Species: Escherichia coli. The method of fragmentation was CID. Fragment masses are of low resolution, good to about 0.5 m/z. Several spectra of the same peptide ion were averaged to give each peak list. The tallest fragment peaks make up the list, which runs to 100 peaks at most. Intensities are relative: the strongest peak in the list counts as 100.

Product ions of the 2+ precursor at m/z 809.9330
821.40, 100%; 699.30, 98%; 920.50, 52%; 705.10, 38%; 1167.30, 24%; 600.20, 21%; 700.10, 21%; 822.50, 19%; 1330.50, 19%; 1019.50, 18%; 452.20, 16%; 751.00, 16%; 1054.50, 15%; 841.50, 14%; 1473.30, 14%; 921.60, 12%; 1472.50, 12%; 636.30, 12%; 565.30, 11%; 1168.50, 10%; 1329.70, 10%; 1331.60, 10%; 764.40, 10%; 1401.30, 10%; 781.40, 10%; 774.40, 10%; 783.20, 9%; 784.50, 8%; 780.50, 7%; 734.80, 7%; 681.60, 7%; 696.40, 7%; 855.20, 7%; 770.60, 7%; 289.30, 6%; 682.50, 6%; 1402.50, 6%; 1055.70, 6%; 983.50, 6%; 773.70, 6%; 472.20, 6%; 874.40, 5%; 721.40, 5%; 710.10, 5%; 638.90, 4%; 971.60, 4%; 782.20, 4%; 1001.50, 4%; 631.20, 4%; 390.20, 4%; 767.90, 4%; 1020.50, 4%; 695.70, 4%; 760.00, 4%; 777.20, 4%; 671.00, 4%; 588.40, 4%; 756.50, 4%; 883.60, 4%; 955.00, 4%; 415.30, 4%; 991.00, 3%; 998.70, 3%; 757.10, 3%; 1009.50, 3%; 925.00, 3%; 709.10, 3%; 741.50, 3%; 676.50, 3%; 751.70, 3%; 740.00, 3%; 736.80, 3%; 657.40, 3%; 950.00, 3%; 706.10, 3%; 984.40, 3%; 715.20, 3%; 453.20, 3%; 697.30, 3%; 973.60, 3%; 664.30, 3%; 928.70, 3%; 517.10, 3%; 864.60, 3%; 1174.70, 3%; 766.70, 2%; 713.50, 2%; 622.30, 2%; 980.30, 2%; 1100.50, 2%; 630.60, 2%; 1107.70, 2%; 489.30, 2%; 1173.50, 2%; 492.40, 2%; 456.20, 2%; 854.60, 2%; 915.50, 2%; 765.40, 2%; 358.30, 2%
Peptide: Q(pyro)VFGGQVVGQALYAAK
Chance of being right: 99%
Lower-ranked matches: none
PTMs: cyclisation to pyroglutamate on Q1
Bonds covered: 10 of 15
Residues the ladder does not order: Q1-V2, F3-G5, A14-K16
What each peak is: 452.20 [y4], 565.30 [y5], 636.30 [y6], 764.40 [y7], 821.40 [y8], 920.50 [y9], 1019.50 [y10], 705.10 [y14^2+], 472.20 [b5], 600.20 [b6], 699.30 [b7], 983.50 [b10], 1054.50 [b11], 1330.50 [b13], 1001.50 [y10-H2O], 781.40 [b8-NH3], 453.20 [y4 isotope], 765.40 [y7 isotope], 822.50 [y8 isotope], 921.60 [y9 isotope], 984.40 [b10 isotope], 1020.50 [y10 isotope], 1055.70 [b11 isotope], 1331.60 [b13 isotope]